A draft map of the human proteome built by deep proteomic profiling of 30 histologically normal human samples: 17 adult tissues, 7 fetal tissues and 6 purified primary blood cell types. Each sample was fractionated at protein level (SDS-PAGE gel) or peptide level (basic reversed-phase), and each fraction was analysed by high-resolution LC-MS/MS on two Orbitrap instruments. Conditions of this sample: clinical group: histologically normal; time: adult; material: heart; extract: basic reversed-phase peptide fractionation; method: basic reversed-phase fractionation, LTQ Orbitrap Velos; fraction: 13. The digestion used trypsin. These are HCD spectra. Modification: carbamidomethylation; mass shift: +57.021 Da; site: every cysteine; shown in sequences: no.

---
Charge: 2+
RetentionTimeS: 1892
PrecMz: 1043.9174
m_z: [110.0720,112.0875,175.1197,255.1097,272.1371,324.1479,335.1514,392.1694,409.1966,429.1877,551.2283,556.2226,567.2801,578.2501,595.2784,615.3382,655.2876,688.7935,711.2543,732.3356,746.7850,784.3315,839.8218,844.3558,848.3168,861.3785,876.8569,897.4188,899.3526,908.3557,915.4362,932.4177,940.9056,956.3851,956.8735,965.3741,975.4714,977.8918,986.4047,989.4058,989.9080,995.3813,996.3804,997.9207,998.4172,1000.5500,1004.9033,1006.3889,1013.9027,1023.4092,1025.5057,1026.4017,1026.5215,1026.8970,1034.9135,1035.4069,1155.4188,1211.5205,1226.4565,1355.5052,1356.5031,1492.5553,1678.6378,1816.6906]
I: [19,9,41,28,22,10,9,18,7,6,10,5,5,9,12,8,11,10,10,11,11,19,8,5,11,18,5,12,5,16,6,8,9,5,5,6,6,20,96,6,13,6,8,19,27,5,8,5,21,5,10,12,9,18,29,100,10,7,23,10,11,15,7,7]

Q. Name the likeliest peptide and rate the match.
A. DRHWHEACFHCSQ[Deamidated]CR (high)

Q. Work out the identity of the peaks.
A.
m/z 175.1197: y1
m/z 335.1514: y2
m/z 551.2283: y4
m/z 711.2543: y5
m/z 848.3168: y6
m/z 995.3813: y7
m/z 1155.4188: y8
m/z 1226.4565: y9
m/z 1355.5052: y10
m/z 1492.5553: y11
m/z 746.7850: y11^2
m/z 1678.6378: y12
m/z 839.8218: y12^2
m/z 908.3557: y13^2
m/z 986.4047: y14^2
m/z 272.1371: b2
m/z 409.1966: b3
m/z 595.2784: b4
m/z 732.3356: b5
m/z 861.3785: b6
m/z 932.4177: b7
m/z 688.7935: b10^2
m/z 899.3526: y13-H2O^2
m/z 977.8918: y14-NH3^2
m/z 255.1097: b2-NH3
m/z 392.1694: b3-NH3
m/z 578.2501: b4-NH3
m/z 844.3558: b6-NH3
m/z 567.2801: a4
m/z 1034.9135: prec-H2O^2
m/z 1035.4069: prec-NH3^2
m/z 324.1479: int HW
m/z 110.0720: imm(H)
m/z 112.0875: imm(R-NH3)
m/z 1356.5031: y10 isotope

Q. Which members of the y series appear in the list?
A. y1, y2, y4, y5, y6, y7, y8, y9, y10, y11, y12, y13 and y14.

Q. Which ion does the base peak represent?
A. The identity of the m/z 1035.4069 peak is prec-NH3^2: the whole peptide after loss of ammonia.

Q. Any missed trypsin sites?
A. 1 missed: after R2.